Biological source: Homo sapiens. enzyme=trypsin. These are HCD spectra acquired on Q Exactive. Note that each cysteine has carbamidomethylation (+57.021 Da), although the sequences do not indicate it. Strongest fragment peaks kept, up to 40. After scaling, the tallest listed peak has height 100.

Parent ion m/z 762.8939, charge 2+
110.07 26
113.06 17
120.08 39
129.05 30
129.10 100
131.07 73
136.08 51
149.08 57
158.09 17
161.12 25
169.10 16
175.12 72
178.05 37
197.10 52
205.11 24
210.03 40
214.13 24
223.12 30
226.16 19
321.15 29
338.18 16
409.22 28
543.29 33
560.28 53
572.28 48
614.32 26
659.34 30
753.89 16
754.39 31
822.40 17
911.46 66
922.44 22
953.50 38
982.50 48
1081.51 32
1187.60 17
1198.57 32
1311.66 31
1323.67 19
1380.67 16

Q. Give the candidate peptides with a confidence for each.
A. GRLSEAPLESFYR, probability 99%

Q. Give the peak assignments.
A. {"120.08": "imm F", "136.08": "imm Y", "158.09": "y1-NH3", "169.10": "internal AP", "175.12": "y1", "197.10": "b2-NH3", "214.13": "b2", "321.15": "y2-NH3", "338.18": "y2", "543.29": "b5", "572.28": "y4", "614.32": "b6", "753.89": "precursor-H2O 2+", "911.46": "y7", "953.50": "b9", "982.50": "y8", "1187.60": "b11", "1198.57": "y10", "1311.66": "y11"}